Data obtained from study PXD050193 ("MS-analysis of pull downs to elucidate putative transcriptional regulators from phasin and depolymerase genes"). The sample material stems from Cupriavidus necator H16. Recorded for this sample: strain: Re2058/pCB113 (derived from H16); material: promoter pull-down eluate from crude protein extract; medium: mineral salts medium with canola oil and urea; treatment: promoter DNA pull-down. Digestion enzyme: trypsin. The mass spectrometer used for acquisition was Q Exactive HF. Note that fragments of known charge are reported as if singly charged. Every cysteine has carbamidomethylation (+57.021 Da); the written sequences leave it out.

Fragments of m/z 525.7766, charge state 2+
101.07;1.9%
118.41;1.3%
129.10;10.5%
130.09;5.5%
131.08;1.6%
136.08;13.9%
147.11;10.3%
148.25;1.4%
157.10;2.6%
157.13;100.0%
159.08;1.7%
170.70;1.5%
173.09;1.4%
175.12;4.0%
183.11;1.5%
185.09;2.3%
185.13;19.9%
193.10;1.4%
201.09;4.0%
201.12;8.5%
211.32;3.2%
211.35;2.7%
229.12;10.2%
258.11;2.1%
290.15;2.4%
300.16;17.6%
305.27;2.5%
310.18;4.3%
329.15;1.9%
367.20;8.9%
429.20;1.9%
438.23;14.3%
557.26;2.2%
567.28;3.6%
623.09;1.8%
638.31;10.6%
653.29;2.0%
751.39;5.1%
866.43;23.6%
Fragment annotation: 147.11: y1; 310.18: y2; 367.20: y3; 438.23: y4; 567.28: y5; 638.31: y6; 751.39: y7; 866.43: y8; 185.13: b2; 300.16: b3; 129.10: y1-H2O; 130.09: y1-NH3; 157.13: a2; 173.09: AE-CO internal; 201.09: AE internal; 201.12: ID-CO internal; 229.12: ID internal; 258.11: EAG internal; 329.15: AEAG internal; 136.08: immonium Y
Leading candidate: AIDLAEAGYK
Estimated probability: 99%
Other candidates: n/a
Mods: none | Molecular formula: C47H75N11O16 | Theoretical neutral mass: 1049.5393 Da | Matched intensity: 87% | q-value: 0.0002 | Protein: 3-hydroxyacyl-CoA dehydrogenase/enoyl-CoA hydratase family protein (H16_A0461, Q0KEG0) | Order not fixed by the main ion series: A1-I2